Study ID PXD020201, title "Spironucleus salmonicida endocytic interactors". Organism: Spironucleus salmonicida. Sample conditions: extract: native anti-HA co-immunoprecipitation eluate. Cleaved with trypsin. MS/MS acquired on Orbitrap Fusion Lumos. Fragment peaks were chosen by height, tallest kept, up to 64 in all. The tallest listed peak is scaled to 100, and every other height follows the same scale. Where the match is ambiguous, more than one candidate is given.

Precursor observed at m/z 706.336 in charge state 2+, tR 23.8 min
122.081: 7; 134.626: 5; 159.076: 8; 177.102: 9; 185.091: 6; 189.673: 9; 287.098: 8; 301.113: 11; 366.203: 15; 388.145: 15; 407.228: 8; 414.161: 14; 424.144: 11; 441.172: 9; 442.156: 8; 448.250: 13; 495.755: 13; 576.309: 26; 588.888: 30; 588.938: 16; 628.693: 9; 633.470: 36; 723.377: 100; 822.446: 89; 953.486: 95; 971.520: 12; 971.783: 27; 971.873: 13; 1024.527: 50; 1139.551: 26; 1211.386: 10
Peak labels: 448.250 (y4), 576.309 (y5), 723.377 (y6), 822.446 (y7), 953.486 (y8), 1024.527 (y9), 1139.551 (y10), 159.076 (b2), 388.145 (b4), 441.172 (b5-H2O), 442.156 (b5-NH3), 287.098 (internal GND), 301.113 (internal NDA)
Candidate: TGNDAMVFQSVSR 99%
Formula: C58H94N18O21S | Calculated monoisotopic mass: 1410.6562 Da | Explained intensity: 65% | Bonds covered: 8 of 12 | Protein: T-complex protein 1 subunit gamma (SS50377_18870, V6LBA5) | Position in protein: 426-438 | Species: Spironucleus salmonicida | Stretches of unproven order: T1-G2, S10-R13